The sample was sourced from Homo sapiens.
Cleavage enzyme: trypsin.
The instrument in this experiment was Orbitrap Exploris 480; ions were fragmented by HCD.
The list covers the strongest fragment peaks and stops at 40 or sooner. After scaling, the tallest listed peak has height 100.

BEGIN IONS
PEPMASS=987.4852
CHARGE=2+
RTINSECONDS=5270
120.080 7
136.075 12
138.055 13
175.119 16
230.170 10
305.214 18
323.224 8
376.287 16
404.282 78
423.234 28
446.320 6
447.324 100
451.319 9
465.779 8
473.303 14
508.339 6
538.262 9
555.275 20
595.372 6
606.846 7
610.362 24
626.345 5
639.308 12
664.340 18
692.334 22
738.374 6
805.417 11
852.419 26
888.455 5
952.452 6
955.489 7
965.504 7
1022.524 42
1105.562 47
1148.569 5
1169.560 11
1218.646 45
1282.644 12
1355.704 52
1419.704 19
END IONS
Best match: (+304.21)-VC(+47.98)HLM(+15.99)GINVTDFTR 0.90
Chemical formula: C77[13C]7H137N21[15N]2O27S2; Calculated monoisotopic mass: 1972.9671 Da; Intensity explained: 70%; Bond coverage: 12 of 13; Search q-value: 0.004; Taxon: Homo sapiens; Order not fixed by the main ion series: F12-T13
Peak assignments:
175.119,y(1)
423.234,y(3)
538.262,y(4)
639.308,y(5)
738.374,y(6)
852.419,y(7)
965.504,y(8)
1022.524,y(9)
1169.560,y(10)
1282.644,y(11)
1419.704,y(12)
404.282,b(1)
555.275,b(2)
692.334,b(3)
805.417,b(4)
952.452,b(5)
1105.562,y(10)-CH4SO
1218.646,y(11)-CH4SO
1355.704,y(12)-CH4SO
888.455,b(5)-CH4SO
376.287,a(1)
664.340,a(3)
955.489,p-CH4SO(2+)
120.080,imm. F
305.214,intact tag